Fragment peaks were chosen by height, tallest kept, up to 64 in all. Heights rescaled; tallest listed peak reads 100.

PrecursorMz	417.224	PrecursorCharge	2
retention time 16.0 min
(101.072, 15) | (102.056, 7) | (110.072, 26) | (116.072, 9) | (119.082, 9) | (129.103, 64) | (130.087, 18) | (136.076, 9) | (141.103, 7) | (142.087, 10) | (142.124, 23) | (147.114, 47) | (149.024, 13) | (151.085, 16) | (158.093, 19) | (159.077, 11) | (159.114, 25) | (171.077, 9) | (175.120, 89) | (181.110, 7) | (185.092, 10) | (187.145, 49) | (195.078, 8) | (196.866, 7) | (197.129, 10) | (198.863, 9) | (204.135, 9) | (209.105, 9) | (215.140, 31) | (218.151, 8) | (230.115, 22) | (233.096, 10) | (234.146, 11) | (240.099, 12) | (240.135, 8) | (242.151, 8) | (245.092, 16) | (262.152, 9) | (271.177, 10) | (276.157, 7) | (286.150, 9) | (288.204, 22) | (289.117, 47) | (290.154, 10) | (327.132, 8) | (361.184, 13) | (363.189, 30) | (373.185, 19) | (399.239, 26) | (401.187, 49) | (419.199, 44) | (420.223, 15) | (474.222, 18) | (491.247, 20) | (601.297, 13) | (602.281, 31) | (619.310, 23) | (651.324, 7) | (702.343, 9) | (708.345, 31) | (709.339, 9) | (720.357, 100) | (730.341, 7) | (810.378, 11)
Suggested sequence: ITQQSEK (99%)
Mods: none | Molecular formula: C34H60N10O14 | Monoisotopic mass: 832.4290 Da | Share of listed intensity explained: 39% | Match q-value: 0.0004 | Source protein: Large ribosomal subunit protein mL40 (CAALFM_C108520CA, Q59QC1) | Residues: 77-83 | Protein's organism: Candida albicans | Measured neutral mass: 832.433 Da | Order not shown by the fragments: none
Peak annotations: [(147.114, "y(1)+ +K"), (276.157, "y(2)+ +E"), (363.189, "y(3)+ +S"), (491.247, "y(4)+ +Q"), (619.310, "y(5)+ +Q"), (720.357, "y(6)+ +T"), (215.140, "b(2)+ +IT"), (129.103, "y(1)-H2O+"), (130.087, "y(1)-NH3+"), (474.222, "y(4)-NH3+"), (601.297, "y(5)-H2O+"), (602.281, "y(5)-NH3+"), (702.343, "y(6)-H2O+"), (197.129, "b(2)-H2O+"), (187.145, "a(2)+"), (101.072, "imm. Q"), (102.056, "imm. E")]

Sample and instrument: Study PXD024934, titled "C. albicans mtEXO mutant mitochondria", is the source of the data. This one is from Candida albicans. The sample was digested using trypsin. Acquisition: HCD on LTQ Orbitrap Elite.